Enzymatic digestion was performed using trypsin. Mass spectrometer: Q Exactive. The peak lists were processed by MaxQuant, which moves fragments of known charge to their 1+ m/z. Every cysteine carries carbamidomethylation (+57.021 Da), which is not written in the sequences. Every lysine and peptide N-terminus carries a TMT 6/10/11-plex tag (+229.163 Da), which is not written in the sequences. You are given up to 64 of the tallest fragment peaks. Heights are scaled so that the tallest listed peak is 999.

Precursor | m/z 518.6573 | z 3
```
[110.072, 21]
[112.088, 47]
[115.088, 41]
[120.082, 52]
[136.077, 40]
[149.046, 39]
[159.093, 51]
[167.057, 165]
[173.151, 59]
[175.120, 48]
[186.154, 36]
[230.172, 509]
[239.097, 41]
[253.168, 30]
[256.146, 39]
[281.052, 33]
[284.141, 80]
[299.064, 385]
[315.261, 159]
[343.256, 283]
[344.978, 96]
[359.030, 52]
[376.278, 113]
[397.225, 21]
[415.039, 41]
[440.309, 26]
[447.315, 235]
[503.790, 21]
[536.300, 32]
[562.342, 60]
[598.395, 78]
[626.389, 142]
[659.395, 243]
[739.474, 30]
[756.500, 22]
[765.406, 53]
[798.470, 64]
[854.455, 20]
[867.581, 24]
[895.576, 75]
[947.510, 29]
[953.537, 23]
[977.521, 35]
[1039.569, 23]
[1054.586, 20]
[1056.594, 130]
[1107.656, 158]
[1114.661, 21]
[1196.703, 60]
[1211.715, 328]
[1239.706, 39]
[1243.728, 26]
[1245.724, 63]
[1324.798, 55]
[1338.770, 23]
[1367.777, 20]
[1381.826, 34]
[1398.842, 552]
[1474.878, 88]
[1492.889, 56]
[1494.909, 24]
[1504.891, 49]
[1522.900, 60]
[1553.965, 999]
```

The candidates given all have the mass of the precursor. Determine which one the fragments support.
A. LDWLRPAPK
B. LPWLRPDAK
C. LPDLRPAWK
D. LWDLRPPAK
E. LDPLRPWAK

Pick B, LPWLRPDAK.

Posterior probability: 0.99
Peak assignments:
m/z 1553.97: p
m/z 230.17: intact tag
m/z 1211.72: y8
m/z 343.26: b1
m/z 659.40: y4
m/z 447.32: y2
m/z 315.26: a1
m/z 1107.66: b7
m/z 626.39: b3
m/z 376.28: y1
m/z 598.40: a3
m/z 895.58: b5
m/z 798.47: y5-NH3
m/z 562.34: y3
m/z 765.41: int PWLRPD
m/z 159.09: Imm-W
m/z 112.09: Imm-R-NH3
m/z 739.47: b4
m/z 440.31: b2
m/z 867.58: a5
m/z 1114.66: y7
m/z 397.23: int PWL